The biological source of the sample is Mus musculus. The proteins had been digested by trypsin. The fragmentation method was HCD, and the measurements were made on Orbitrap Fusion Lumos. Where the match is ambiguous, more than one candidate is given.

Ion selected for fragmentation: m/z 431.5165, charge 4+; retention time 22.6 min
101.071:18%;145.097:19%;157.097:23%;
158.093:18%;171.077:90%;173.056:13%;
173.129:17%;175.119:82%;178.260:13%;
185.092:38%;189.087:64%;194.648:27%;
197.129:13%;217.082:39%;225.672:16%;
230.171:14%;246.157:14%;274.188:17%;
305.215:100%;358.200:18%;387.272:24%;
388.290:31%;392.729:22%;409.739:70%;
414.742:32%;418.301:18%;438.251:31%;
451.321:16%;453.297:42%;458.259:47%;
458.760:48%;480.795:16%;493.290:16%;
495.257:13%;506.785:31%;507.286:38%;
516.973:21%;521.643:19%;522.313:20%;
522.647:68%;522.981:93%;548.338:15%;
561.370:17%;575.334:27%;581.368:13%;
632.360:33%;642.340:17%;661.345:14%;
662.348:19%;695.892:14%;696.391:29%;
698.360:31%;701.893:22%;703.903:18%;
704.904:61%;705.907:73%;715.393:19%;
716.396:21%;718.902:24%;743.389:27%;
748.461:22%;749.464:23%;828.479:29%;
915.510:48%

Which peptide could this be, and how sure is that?
(+304.21)-LREDGIQK(+304.21)R - 98%

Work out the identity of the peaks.
101.071 imm(Q)
158.093 y1-NH3
175.119 y1
305.215 intact tag
409.739 b4 2+
418.301 b1
438.251 b5 2+
453.297 y5 2+
575.334 y7 2+

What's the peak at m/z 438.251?
Assignment for m/z 438.251: b5 2+, i.e. the first 5 residues (LREDG), charge 2+.